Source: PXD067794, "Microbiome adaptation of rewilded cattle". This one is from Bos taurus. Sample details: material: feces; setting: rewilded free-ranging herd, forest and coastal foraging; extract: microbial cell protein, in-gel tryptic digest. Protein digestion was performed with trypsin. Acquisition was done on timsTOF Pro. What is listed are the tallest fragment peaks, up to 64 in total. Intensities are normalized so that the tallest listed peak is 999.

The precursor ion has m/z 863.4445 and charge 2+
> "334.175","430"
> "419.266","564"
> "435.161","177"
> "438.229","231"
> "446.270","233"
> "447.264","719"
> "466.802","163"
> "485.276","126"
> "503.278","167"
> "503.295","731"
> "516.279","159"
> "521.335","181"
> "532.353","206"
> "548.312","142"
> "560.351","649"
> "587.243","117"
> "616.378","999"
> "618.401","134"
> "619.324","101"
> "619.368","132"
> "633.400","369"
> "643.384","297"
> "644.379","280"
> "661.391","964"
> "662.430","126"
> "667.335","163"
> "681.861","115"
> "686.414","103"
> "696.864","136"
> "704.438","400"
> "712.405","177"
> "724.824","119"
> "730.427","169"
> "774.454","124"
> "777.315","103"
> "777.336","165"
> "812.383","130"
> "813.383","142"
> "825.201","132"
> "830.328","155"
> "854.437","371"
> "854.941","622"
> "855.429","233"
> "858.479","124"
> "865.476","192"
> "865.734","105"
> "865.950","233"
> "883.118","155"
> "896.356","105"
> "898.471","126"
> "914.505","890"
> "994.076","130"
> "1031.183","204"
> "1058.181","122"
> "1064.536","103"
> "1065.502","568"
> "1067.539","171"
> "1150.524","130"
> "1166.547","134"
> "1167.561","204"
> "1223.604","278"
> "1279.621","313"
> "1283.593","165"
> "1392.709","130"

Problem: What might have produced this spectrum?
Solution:
1) LGYILTC[+47.9847]PSNLGTGLR | 90%

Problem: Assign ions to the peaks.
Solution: {"616.378": "y6", "661.391": "b6", "914.505": "y9", "503.295": "y5", "447.264": "b4", "560.351": "b5", "854.941": "p-NH3²⁺", "1065.502": "y10", "419.266": "a4", "334.175": "b3", "854.437": "p-H2O²⁺", "633.400": "a6", "1279.621": "y12", "643.384": "b6-H2O", "1223.604": "b11", "446.270": "y4", "532.353": "a5", "712.405": "y7-H2O", "730.427": "y7", "696.864": "y13²⁺", "1166.547": "y11", "812.383": "b7", "1392.709": "y13", "485.276": "y5-H2O"}

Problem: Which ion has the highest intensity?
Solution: It is y6 at m/z 616.378: the last 6 residues (LGTGLR), charge 1+.